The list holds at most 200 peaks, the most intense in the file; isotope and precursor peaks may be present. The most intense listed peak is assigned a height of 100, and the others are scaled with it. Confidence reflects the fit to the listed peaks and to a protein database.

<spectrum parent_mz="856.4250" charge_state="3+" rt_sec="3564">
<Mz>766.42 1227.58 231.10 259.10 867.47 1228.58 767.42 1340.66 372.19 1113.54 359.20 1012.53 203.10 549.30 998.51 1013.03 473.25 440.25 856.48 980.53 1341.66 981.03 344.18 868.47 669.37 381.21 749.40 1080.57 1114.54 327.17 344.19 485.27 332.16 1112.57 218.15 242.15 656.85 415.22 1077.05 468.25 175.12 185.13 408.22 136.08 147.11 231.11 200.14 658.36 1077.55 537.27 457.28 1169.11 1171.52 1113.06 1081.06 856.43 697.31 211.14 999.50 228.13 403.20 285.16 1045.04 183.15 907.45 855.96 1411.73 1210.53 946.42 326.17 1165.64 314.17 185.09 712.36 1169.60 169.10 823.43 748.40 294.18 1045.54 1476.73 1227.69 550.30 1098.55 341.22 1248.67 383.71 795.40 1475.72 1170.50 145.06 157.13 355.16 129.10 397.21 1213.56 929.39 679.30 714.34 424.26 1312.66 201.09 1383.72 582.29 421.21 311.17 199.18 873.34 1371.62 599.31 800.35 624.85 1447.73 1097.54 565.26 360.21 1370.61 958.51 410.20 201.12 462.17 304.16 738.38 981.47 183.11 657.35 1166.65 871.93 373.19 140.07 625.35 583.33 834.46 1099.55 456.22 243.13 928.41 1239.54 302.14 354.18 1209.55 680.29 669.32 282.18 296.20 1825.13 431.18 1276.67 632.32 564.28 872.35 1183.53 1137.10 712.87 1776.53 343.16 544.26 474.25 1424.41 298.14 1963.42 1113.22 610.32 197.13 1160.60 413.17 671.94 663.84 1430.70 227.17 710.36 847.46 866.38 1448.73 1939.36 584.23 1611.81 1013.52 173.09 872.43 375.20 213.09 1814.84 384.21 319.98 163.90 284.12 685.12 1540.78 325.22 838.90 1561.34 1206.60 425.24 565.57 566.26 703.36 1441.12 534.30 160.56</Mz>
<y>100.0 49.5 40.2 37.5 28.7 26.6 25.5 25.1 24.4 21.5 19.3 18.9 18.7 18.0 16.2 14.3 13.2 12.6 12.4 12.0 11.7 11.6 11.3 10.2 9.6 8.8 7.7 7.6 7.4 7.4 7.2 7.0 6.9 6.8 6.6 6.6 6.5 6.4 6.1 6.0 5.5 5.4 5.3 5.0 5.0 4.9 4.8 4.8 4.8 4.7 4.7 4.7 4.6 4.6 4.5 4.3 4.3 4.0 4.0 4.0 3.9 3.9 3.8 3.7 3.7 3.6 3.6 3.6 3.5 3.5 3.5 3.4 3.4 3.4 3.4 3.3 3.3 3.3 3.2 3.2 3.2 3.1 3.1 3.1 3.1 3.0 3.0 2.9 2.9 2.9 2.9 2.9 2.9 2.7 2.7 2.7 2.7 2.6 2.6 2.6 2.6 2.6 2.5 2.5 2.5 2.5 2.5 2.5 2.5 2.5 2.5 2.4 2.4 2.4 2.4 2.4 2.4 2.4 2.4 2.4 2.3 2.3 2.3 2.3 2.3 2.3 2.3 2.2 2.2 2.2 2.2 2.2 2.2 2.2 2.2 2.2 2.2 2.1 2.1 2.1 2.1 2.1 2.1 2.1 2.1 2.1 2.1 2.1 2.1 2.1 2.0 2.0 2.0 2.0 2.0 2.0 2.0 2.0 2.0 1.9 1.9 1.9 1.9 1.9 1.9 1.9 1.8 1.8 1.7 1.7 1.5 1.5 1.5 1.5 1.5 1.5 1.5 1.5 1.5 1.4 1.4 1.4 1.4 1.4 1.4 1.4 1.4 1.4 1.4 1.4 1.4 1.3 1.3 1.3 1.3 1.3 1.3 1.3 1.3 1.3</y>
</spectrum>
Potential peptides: {"LVDQSVVNSGN(+0.98)LLNDMTPPVNPSR": 0.35, "LVDQSVVN(+0.98)SGNLLNDMTPPVNPSR": 0.30, "LVDQ(+0.98)SVVNSGNLLNDMTPPVNPSR": 0.15, "LVDQSVVNSGNLLNDMTPPVNPSR via the M+1 peak": 0.10}
Protein: Calnexin (CANX, P27824)
Taxon: Homo sapiens
Observed mass: 2566.253 Da
Peak labels for the leading candidate:
ion	m/z
y1	175.12
internal-NSG	259.10
internal-PPV	294.18
internal-PVN	311.17
internal-LLN	341.22
internal-VDQ	343.16
y3	359.20
y3+i	360.21
y7-NH3(2+)	375.20
y7(2+)	383.71
y7(2+)+i	384.21
internal-PPVN	408.22
y8-H2O(2+)	425.24
y4-NH3	456.22
internal-NDMT	462.17
y4	473.25
y4+i	474.25
y6	669.37
y7-H2O	748.40
y7-NH3	749.40
y7	766.42
y7+i	767.42
precursor(3+)	856.43
y8	867.47
y8+i	868.47
y9	998.51
y10	1113.54
y10+i	1114.54
y11	1227.58
y11+i	1228.58
y12	1340.66
y12+i	1341.66

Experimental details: The sample analysed here came from Homo sapiens. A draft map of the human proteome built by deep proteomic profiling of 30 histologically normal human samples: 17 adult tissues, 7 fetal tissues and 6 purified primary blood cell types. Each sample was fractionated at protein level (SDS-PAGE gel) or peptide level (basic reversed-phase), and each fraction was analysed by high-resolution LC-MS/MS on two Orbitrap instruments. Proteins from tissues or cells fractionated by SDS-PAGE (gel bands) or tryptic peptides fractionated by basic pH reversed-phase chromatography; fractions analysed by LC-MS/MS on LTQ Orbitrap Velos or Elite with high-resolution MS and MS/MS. The fragmentation method was HCD.